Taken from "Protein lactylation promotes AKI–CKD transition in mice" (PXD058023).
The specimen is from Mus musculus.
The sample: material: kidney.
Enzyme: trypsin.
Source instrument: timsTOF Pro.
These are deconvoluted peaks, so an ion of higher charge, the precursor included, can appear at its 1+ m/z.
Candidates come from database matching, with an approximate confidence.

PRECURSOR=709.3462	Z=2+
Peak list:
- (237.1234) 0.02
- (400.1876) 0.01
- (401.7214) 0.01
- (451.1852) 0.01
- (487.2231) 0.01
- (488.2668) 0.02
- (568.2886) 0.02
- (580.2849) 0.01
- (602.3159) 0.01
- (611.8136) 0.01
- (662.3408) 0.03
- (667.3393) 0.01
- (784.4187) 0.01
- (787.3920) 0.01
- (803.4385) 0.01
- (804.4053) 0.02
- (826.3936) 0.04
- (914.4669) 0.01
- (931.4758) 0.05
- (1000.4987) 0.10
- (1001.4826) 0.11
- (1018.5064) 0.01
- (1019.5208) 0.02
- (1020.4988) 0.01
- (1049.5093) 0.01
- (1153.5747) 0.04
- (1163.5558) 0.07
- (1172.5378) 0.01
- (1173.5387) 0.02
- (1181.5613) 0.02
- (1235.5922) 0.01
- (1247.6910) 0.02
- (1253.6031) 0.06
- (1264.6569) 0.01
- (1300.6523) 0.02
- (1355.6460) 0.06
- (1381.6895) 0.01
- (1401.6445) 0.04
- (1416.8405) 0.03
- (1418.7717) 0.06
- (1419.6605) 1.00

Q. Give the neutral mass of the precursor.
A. The expression (m/z − 1.00728) × 2 evaluates to 1416.678 Da.

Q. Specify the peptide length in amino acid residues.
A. Peptide length = 12 residues.

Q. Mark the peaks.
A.
237.12	y2
400.19	y3
401.72	b7²⁺
451.19	int. ESYA
487.22	y4
488.27	b4
602.32	b5
784.42	b7-H2O
931.48	b8
1000.50	b9-H2O
1001.48	b9-NH3
1018.51	b9
1153.57	a10
1163.56	b10-H2O
1181.56	b10
1235.59	b11-NH3

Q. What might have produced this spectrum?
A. VSSK[hydroxyisobutyryl]NSLESYAF, fairly confident, 90%

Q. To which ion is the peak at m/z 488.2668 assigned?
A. That's b4 at m/z 488.2668, in other words the first 4 residues (VSSK), charge 1+.

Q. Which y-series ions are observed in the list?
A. y2, y3 and y4.